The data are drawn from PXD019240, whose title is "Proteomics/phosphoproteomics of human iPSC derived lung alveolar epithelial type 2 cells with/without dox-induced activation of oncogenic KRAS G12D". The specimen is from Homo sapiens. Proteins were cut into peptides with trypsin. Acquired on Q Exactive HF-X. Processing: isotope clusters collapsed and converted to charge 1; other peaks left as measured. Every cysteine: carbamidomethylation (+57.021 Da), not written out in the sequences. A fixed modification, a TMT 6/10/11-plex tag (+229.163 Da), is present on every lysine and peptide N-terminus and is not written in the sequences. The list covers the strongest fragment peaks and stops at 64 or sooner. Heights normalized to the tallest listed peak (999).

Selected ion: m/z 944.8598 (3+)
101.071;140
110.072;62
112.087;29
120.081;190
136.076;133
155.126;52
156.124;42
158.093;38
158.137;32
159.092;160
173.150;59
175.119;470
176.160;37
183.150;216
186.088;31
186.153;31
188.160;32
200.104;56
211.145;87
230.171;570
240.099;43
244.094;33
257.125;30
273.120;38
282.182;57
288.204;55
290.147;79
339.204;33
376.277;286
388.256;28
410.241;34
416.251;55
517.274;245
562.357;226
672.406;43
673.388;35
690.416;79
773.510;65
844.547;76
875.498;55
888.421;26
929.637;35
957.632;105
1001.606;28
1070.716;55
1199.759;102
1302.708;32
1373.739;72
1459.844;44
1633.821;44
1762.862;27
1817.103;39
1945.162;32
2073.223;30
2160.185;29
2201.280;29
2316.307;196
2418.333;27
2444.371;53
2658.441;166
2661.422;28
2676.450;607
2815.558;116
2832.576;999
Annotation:
ion	m/z
immonium Q	101.071
immonium R-NH3	112.087
y1-NH3	158.093
immonium W	159.092
y1	175.119
whole tag	230.171
y2-NH3	273.120
y2	290.147
a1	388.256
b1	416.251
y4	517.274
b2	773.510
b3	844.547
y7	888.421
a4	929.637
b4	957.632
b5	1070.716
b6	1199.759
y9	1373.739
b8	1459.844
y11	1633.821
y12	1762.862
b9	1817.103
b10	1945.162
b11	2073.223
b12	2201.280
b13	2316.307
b14	2444.371
b16	2658.441
parent	2832.576
Possible identities:
* WKALIEMEKQQQDQVDR, probability 99%
Mods: only the fixed ones
Theoretical neutral mass: 2831.5572 Da
Precursor mass error: +0.1 ppm
Intensity explained: 58%
Backbone bonds with an ion: 15 of 16
Protein: Non-POU domain-containing octamer-binding protein (NONO, Q15233)
Organism: Homo sapiens
Observed mass: 2831.558 Da
Residues whose order the peaks leave open: M7-E8